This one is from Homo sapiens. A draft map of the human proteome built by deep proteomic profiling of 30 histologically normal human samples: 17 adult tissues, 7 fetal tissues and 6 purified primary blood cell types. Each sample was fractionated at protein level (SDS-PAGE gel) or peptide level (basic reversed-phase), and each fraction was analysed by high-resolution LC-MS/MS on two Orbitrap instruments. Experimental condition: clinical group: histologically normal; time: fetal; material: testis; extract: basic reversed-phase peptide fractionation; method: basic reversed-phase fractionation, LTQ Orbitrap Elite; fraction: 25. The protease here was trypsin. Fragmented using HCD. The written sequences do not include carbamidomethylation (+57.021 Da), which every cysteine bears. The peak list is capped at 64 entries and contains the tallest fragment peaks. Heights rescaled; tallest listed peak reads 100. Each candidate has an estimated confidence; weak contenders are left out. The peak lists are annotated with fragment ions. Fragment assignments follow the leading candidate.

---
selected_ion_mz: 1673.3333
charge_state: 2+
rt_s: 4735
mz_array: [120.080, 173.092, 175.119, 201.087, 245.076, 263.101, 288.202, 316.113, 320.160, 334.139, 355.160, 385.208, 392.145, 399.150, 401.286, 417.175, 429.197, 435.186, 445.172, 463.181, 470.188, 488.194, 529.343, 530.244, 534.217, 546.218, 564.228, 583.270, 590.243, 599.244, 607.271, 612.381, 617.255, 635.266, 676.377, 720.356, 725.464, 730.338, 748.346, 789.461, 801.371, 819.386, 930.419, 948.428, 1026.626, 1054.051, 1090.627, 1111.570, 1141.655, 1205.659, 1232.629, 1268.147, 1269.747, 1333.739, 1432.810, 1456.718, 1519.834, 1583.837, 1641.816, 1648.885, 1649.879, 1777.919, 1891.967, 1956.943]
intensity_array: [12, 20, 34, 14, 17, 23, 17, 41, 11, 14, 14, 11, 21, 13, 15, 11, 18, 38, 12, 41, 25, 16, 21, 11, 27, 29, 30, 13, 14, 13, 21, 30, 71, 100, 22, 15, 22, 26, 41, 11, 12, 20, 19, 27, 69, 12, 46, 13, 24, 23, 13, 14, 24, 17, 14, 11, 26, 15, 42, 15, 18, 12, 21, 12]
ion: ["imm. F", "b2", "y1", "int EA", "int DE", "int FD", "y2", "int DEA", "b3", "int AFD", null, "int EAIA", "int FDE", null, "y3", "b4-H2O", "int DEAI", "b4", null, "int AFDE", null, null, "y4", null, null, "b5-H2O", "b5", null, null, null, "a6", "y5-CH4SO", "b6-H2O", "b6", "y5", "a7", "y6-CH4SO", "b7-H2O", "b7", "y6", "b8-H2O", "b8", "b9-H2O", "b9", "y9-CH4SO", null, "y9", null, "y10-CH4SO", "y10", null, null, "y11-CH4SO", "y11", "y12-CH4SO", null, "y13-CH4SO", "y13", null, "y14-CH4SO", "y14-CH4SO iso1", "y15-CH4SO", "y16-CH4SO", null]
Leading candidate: TAFDEAIAELDTLNEESYKDSTLIM[Oxidation]QLLR
Confidence: 0.99
Modifications: oxidation on M25
Chemical formula: C145H233N35O53S
Calculated mass: 3344.6334 Da
Precursor error: +5.6 ppm
Backbone bonds with an ion: 18 of 28
From protein: 14-3-3 protein beta/alpha (YWHAB, P31946)
Organism: Homo sapiens
Order taken from the database: T1-A2, L10-E16, S17-Y18, S21-L23